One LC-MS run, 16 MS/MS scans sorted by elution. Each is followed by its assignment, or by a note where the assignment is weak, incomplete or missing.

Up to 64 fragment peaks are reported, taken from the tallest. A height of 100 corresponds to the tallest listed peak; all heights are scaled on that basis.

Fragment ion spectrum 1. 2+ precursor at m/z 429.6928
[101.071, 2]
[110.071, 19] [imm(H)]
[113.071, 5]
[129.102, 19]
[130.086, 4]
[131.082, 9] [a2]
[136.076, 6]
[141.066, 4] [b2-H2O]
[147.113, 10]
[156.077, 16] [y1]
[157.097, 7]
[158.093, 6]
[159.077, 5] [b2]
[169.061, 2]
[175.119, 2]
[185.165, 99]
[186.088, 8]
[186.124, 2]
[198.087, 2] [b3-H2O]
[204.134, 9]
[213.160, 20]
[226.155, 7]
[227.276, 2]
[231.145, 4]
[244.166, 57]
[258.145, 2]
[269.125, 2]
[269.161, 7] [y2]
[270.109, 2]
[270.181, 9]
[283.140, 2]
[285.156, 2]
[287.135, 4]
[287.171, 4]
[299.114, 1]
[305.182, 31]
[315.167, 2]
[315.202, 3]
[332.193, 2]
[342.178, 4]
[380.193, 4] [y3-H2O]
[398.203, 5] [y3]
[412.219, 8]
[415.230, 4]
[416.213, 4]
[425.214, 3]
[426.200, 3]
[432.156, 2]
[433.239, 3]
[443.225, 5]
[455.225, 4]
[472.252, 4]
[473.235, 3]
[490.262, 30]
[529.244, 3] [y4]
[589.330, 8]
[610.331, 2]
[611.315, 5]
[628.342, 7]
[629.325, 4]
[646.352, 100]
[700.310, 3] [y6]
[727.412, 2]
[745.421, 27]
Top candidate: GTGNMELH [0.85]
Chemical formula: C34H55N11O13S
Precursor neutral mass: 857.371 Da
Order taken from the database: G1-T2, G3-N4

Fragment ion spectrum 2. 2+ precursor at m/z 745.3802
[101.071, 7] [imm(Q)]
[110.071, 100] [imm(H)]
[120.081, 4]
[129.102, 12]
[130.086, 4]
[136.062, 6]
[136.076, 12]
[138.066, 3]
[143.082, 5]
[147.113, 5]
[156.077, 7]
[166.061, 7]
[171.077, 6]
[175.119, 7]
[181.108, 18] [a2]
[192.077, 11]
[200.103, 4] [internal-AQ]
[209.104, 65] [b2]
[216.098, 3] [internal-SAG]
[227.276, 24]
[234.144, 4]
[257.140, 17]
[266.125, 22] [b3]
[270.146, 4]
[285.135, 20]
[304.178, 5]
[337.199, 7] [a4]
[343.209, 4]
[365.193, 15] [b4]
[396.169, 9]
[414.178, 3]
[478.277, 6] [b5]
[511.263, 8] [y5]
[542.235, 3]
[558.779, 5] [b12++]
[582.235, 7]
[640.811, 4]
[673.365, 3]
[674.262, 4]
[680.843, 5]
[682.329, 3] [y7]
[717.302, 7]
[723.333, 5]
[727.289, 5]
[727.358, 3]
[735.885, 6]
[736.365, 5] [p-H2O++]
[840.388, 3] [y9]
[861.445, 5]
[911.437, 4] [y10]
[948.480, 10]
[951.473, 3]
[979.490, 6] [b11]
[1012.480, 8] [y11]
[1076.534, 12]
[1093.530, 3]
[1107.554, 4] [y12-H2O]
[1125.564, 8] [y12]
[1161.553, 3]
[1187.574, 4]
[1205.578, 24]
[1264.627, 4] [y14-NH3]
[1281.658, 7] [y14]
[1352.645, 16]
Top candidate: AHGVITASAGNHAQGV [0.99]
Chemical formula: C62H100N22O21
Precursor neutral mass: 1488.746 Da
Order taken from the database: A1-H2, S8-A9, G10-N11, A13-V16

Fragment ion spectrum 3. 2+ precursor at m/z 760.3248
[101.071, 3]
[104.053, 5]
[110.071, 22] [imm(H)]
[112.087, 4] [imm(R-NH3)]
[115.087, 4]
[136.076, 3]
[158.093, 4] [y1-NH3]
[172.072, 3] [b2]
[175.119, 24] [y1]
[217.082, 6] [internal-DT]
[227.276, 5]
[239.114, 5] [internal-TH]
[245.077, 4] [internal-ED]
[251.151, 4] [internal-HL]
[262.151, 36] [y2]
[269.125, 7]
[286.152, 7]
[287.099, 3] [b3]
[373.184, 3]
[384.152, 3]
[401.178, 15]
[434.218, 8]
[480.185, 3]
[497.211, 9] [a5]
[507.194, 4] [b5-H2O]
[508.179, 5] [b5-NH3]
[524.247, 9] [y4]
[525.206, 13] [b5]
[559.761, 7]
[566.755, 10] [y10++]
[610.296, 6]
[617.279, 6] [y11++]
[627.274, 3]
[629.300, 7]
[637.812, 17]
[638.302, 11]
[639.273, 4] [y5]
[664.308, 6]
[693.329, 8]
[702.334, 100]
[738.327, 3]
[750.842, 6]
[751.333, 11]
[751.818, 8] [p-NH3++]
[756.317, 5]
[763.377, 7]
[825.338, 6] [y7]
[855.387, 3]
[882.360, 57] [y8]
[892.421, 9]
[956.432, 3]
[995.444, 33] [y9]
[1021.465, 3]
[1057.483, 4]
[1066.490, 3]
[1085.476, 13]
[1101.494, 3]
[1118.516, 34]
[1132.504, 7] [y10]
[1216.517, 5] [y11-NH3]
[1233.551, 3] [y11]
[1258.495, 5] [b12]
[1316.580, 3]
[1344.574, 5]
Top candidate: NGDTHLGGEDFDSR [0.99]
Chemical formula: C61H90N20O26
Precursor neutral mass: 1518.635 Da
Order taken from the database: N1-G2, G8-E9, F11-D12

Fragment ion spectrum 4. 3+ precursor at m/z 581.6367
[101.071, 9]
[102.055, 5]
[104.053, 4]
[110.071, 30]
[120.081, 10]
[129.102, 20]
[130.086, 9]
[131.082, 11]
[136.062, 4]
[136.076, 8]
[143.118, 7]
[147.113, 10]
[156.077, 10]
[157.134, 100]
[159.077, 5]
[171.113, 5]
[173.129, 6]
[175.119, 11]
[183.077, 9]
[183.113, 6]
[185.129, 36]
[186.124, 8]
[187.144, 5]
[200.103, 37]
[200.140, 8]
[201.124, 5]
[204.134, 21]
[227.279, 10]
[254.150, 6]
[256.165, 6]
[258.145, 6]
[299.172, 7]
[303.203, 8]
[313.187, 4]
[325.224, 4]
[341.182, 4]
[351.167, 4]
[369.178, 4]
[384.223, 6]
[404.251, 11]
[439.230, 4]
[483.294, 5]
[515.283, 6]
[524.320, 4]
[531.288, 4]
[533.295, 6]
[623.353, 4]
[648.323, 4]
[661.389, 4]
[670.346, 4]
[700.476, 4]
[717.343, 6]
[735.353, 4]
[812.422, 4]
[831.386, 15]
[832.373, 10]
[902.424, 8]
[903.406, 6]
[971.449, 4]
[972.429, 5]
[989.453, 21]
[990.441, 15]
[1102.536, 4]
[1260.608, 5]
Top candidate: no reliable match
Precursor neutral mass: 1741.888 Da

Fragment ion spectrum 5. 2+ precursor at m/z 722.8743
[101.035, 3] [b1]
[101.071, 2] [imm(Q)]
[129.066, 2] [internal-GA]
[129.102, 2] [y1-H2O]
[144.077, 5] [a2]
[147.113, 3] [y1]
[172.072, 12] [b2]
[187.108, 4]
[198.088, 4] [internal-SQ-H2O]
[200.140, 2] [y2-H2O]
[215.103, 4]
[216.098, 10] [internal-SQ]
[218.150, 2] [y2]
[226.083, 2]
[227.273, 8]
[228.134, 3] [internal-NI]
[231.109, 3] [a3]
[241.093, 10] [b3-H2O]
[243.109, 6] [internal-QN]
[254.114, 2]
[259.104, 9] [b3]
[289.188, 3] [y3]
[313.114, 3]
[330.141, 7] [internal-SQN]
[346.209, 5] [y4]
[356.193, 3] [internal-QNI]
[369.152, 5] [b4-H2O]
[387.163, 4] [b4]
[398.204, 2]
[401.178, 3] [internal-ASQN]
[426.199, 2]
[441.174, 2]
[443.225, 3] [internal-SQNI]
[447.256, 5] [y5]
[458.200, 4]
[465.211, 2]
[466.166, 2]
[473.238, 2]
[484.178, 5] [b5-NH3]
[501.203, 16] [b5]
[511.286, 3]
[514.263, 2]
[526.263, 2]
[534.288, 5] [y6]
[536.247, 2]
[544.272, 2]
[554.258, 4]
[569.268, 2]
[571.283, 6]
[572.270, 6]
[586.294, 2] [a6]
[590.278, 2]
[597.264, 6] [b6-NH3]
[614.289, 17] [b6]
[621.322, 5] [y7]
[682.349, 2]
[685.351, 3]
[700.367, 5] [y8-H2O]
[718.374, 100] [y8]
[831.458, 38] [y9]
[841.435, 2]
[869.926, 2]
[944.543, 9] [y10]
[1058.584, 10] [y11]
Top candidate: (carb)-GASQNIIPSSTGAAK [0.90]
Chemical formula: C59H101N19O23
Precursor neutral mass: 1443.734 Da
Order taken from the database: none

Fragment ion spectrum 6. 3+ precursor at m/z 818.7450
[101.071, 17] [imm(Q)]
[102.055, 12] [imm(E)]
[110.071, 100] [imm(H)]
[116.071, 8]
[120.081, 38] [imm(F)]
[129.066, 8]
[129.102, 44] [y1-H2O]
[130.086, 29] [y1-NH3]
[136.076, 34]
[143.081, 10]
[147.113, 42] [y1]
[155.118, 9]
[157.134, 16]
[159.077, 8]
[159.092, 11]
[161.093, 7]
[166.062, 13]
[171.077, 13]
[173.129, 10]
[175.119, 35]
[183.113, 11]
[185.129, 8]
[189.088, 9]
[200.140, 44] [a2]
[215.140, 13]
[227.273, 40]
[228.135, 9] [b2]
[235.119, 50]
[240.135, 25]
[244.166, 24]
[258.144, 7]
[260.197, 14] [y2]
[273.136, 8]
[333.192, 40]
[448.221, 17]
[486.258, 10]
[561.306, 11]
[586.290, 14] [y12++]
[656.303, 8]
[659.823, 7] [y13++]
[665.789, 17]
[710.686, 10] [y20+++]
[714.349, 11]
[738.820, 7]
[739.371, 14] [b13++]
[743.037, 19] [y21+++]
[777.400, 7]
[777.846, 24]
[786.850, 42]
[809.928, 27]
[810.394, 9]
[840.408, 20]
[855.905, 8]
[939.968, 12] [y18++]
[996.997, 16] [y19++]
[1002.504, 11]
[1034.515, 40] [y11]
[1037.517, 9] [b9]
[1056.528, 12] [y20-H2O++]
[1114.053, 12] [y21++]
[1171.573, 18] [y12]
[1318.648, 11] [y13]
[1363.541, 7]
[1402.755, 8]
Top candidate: NLPHNSLNFVFHGGSGSTAQEIK [0.90]
Chemical formula: C108H164N32O34
Precursor neutral mass: 2453.213 Da
Order taken from the database: N1-L2, S6-F9, G14-E21

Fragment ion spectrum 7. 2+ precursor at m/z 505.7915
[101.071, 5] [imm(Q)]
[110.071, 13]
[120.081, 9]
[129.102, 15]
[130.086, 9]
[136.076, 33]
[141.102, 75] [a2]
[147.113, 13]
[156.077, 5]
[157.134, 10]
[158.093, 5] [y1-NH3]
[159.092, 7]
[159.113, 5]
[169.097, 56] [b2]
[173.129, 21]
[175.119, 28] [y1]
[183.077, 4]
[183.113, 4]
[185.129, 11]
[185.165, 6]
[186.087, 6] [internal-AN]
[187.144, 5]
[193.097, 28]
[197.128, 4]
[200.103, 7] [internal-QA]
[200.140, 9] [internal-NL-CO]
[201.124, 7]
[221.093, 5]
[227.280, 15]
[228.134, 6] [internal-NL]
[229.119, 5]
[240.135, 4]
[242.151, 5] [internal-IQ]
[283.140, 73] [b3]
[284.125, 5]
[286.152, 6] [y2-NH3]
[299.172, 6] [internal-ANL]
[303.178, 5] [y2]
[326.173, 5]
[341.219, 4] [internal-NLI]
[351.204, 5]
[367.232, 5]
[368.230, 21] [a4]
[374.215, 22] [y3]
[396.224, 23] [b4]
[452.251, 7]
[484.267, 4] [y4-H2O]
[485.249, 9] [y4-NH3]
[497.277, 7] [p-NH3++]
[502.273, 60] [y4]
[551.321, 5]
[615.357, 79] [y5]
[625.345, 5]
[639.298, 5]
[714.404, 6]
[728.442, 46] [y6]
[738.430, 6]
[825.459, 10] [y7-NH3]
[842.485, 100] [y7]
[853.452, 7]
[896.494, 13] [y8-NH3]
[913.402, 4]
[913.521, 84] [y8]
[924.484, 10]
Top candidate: PANLIQAQR [0.99]
Chemical formula: C43H75N15O13
Precursor neutral mass: 1009.568 Da
Order taken from the database: none

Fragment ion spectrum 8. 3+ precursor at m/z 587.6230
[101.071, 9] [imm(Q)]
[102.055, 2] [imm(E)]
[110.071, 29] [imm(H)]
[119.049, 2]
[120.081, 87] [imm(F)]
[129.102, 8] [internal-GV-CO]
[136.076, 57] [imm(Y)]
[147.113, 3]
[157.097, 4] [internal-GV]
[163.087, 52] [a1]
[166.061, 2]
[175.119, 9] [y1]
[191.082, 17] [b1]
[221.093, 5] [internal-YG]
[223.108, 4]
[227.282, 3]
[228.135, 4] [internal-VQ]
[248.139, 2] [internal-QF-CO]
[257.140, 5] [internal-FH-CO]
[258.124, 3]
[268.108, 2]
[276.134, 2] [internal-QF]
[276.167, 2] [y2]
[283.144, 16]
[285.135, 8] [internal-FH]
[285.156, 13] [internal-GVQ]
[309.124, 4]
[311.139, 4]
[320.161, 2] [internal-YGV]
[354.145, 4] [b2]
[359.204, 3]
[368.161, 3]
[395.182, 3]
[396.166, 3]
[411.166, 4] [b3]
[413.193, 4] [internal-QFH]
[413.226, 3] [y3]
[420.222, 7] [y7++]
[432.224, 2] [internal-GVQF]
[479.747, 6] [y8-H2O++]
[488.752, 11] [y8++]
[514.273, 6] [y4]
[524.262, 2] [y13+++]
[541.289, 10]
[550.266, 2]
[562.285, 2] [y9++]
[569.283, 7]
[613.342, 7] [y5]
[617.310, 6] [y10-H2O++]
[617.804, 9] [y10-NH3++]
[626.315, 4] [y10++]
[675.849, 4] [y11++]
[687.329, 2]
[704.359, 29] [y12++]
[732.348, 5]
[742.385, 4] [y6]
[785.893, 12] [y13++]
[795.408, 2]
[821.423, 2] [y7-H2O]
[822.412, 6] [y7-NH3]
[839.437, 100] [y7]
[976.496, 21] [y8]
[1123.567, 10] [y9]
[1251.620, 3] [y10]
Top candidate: (carb)-FYGVQFHPEVTHTR [0.85]
Chemical formula: C81H113N23O22
Precursor neutral mass: 1759.847 Da
Order taken from the database: none

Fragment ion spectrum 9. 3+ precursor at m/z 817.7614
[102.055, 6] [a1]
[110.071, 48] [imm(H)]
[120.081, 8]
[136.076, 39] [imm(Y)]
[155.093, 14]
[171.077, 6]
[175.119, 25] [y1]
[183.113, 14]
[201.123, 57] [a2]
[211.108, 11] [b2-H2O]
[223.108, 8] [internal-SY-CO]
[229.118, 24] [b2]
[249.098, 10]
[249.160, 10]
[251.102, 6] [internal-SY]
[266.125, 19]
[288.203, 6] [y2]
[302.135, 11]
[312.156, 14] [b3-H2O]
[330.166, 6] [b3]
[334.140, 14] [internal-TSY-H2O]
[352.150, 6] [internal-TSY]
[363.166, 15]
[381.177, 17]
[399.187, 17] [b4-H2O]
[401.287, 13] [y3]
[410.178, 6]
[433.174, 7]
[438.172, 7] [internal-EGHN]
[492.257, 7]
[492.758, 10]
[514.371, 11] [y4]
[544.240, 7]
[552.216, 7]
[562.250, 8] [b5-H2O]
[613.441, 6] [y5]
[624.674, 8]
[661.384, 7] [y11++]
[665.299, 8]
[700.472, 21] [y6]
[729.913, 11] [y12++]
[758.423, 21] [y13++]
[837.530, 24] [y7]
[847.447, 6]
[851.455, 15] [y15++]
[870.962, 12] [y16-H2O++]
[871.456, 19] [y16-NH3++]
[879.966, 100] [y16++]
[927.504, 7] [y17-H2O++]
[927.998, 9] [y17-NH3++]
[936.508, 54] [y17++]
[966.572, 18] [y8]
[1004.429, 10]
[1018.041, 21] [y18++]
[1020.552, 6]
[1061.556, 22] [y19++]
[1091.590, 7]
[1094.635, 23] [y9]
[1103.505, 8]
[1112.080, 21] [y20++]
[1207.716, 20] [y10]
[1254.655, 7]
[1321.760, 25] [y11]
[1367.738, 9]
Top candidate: EVTSYIGGEGHNLQEHSVILIR [0.99]
Chemical formula: C107H171N31O35
Precursor neutral mass: 2450.262 Da
Order taken from the database: E1-V2, G8-E9

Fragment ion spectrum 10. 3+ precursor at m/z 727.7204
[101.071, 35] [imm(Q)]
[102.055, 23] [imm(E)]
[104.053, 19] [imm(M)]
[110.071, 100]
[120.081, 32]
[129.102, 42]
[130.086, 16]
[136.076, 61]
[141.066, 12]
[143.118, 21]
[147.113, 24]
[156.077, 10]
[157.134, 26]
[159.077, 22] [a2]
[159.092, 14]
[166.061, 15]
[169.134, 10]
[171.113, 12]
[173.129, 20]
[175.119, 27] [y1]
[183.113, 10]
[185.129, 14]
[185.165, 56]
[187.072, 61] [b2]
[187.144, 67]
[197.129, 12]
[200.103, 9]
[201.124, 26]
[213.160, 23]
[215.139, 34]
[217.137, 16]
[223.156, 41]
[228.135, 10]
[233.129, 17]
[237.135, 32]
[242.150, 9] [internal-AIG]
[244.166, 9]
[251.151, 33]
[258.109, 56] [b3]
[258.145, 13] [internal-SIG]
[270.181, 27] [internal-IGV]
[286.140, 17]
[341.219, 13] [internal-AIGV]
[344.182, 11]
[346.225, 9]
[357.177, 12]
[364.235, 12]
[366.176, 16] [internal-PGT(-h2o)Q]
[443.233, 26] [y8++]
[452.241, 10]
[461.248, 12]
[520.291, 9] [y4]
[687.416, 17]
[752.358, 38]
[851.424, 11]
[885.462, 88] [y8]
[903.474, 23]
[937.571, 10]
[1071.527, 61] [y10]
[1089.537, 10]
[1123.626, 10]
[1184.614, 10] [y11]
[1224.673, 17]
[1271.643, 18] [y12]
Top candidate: GEAIGVIAAQSIGEPGT(-h2o)QLTMR [0.35]
Precursor neutral mass: 2180.139 Da

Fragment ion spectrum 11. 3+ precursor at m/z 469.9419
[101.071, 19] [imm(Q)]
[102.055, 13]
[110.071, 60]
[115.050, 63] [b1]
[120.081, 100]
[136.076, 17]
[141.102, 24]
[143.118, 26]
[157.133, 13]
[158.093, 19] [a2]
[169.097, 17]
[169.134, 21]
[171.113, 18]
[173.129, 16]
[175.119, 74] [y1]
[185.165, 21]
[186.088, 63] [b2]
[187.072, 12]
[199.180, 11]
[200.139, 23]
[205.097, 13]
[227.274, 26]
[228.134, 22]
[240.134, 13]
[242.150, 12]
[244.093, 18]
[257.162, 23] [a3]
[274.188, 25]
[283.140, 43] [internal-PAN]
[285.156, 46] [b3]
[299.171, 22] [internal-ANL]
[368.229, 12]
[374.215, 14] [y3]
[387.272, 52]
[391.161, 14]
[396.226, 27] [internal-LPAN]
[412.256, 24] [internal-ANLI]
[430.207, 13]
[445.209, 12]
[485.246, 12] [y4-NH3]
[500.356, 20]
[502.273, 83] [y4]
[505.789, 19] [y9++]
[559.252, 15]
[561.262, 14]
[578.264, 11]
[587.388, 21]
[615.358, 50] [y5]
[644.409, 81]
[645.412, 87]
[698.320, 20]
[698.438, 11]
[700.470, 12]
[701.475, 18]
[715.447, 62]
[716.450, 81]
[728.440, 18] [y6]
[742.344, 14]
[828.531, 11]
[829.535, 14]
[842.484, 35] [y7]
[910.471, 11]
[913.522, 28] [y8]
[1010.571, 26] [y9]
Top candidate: (carb)-AAVLPANLIQAQR [0.90]
Chemical formula: C61H106N20O18
Precursor neutral mass: 1406.804 Da
Order taken from the database: A11-Q12

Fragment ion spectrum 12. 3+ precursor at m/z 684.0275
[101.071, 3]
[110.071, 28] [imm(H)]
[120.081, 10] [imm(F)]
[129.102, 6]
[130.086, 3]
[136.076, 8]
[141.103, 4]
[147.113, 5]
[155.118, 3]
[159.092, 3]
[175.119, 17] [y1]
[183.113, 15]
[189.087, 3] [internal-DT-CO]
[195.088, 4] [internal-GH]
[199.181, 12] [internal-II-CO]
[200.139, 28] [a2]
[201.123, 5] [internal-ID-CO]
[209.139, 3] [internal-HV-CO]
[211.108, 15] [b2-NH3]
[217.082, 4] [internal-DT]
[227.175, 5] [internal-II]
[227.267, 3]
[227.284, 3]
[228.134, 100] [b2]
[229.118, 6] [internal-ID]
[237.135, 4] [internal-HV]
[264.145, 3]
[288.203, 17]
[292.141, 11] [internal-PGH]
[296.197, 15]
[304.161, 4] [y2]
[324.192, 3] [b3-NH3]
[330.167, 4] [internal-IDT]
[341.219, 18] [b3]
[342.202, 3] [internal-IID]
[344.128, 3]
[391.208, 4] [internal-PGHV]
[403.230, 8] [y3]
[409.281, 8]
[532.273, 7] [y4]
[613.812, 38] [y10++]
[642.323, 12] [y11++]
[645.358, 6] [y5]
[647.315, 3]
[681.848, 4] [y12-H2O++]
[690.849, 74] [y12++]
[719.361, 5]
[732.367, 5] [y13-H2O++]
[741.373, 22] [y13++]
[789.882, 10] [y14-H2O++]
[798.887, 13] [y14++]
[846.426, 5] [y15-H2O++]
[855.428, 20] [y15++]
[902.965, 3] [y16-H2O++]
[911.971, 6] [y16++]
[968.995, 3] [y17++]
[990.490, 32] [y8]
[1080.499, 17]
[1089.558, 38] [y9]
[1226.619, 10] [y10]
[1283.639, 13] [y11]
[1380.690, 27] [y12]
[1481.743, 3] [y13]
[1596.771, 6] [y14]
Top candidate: INIIDTPGHVDFT(-h2o)IEVER [0.45]; INIIDTPGHVD(-h2o)FTIEVER [0.40]
Too few site-determining ions to place the modification firmly.
Precursor neutral mass: 2049.061 Da

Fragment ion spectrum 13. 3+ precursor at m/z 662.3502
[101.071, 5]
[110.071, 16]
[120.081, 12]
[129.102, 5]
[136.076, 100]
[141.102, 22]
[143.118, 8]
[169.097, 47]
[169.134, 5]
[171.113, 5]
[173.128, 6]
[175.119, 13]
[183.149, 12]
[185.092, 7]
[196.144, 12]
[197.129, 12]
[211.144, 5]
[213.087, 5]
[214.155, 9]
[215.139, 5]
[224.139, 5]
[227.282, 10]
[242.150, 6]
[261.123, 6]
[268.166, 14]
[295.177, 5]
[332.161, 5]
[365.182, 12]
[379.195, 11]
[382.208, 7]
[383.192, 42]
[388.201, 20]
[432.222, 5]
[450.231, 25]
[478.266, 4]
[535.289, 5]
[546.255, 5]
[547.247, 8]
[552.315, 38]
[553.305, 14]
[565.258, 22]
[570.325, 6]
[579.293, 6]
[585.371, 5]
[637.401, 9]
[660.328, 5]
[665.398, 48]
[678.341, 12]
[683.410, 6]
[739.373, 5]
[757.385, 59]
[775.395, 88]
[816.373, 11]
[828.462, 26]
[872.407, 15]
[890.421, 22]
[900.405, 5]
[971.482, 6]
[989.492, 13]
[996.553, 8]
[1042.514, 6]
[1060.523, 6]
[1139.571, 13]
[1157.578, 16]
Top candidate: no peptide assigned
Precursor neutral mass: 1984.029 Da

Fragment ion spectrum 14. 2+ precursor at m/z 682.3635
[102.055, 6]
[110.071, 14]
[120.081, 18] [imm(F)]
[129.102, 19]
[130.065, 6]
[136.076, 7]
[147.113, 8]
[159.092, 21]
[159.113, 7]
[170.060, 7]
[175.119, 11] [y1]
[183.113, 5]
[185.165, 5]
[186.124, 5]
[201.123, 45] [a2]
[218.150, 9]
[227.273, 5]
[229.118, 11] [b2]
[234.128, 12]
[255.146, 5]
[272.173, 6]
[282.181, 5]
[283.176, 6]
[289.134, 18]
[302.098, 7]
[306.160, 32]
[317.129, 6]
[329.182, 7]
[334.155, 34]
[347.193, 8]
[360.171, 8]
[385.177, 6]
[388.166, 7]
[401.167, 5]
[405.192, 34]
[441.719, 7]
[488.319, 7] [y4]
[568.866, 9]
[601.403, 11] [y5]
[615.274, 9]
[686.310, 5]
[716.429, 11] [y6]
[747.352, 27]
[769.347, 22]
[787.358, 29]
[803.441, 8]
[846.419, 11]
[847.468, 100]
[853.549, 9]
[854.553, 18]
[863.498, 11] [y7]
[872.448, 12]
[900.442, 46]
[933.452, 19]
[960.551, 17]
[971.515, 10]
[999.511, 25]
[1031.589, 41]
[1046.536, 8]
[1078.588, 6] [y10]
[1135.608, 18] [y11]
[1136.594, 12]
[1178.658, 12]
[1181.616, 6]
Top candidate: DLGGGTFDISILR [0.95]
Chemical formula: C60H98N16O20
Precursor neutral mass: 1362.712 Da
Order taken from the database: D1-L2, G4-T6, S10-L12

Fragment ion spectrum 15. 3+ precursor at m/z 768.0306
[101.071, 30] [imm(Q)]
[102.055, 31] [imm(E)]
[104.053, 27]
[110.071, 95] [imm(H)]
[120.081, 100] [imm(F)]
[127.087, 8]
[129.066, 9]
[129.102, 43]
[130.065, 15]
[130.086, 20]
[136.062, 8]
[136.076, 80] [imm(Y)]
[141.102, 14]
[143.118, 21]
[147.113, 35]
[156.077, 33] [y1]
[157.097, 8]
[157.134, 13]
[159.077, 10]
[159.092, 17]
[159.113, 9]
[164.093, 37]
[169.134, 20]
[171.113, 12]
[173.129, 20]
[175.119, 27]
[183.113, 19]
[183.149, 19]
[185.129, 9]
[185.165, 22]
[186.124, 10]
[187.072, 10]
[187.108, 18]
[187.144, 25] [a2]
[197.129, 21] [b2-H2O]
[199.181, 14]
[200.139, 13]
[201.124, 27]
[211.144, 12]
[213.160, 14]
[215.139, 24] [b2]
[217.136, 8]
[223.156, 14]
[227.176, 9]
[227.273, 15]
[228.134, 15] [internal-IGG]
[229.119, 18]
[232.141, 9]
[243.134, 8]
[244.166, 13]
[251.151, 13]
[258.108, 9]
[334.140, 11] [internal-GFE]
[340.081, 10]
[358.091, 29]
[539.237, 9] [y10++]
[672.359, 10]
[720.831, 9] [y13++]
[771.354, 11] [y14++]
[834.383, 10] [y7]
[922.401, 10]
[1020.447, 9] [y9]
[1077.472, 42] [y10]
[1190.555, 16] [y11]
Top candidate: LTNGFEVTSYIGGEGHNLQEH [0.90]
Chemical formula: C100H148N28O35
Precursor neutral mass: 2301.070 Da
Order taken from the database: L1-T2, N3-V7, S9-Y10, G13-E14, G15-E20

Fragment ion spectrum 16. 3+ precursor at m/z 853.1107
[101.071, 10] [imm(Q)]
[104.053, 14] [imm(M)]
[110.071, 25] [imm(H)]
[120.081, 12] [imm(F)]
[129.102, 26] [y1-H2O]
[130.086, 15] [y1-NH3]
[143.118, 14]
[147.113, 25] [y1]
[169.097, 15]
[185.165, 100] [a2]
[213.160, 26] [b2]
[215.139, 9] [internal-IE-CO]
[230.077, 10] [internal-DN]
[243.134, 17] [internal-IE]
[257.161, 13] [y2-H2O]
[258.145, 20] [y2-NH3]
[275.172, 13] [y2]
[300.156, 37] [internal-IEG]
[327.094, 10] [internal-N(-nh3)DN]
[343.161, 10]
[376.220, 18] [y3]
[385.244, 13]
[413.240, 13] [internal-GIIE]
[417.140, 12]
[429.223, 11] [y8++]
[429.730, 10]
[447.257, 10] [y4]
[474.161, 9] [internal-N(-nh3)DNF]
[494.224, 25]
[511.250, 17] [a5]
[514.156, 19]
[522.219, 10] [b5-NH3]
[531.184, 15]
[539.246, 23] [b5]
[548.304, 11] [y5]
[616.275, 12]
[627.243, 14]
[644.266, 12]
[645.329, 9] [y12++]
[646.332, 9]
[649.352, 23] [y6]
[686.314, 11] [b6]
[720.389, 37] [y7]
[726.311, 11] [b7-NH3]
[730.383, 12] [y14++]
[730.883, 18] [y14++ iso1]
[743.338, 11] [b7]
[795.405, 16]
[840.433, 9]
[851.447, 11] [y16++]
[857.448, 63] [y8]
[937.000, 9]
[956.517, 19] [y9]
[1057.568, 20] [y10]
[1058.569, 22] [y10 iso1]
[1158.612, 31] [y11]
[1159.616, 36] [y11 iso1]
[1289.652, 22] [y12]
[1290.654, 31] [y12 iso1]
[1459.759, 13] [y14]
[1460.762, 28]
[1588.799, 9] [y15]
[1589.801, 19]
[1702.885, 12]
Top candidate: VIN(-nh3)DNFGIIEGLMTTVHATTATQK [0.20]; VINDN(-nh3)FGIIEGLMTTVHATTATQK [0.20]
Too few site-determining ions to place the modification firmly.
Precursor neutral mass: 2556.310 Da

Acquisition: Protein cleavage by trypsin. Fragmentation mode: HCD.